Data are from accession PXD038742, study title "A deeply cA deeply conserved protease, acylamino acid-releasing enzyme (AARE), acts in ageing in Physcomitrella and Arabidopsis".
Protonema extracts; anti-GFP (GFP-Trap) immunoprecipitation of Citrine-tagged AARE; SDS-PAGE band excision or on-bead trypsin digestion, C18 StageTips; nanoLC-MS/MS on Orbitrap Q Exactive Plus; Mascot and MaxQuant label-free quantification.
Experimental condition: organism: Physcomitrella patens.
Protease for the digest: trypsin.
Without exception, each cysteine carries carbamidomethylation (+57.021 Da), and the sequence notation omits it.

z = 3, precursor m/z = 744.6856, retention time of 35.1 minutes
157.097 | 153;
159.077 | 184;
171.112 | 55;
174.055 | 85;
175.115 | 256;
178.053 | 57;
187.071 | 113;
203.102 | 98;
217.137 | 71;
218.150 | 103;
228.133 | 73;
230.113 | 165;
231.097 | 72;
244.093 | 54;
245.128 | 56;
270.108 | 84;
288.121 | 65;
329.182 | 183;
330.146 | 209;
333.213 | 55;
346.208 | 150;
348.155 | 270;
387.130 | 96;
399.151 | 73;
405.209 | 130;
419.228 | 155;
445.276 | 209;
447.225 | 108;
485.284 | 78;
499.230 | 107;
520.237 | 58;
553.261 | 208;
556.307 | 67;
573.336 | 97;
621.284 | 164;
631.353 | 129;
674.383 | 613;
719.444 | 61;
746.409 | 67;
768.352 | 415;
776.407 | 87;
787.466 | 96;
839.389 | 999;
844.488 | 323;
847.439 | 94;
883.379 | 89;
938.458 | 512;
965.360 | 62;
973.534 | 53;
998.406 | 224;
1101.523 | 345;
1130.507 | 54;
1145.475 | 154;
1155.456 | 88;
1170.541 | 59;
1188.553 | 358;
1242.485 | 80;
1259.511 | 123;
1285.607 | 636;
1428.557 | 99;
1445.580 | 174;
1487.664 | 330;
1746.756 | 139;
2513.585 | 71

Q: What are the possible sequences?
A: {"DATEVTHEDFNEGITQVQAK": "near certain, 99%"}

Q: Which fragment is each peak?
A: a2 (159.077), b2 (187.071), y2 (218.150), b3-H2O (270.108), b3 (288.121), y3-NH3 (329.182), y3 (346.208), b4-H2O (399.151), y4 (445.276), y5-NH3 (556.307), y5 (573.336), y6 (674.383), y7 (787.466), y8 (844.488), b8 (883.379), y9 (973.534), b9 (998.406), b10 (1145.475), b11-NH3 (1242.485), b11 (1259.511), b13-NH3 (1428.557), b13 (1445.580)

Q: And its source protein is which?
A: AAA+ ATPase domain-containing protein (LOC112282892, A0A2K1KKM5, Physcomitrium patens), residues 398 to 417.

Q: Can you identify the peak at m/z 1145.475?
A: The peak at m/z 1145.475 is b10: the first 10 residues (DATEVTHEDF), charge 1+.

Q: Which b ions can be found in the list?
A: b2, b3, b8, b9, b10, b11 and b13.

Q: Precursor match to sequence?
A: The theoretical value, m/z 744.6853, yields a relative error of +0.3 ppm.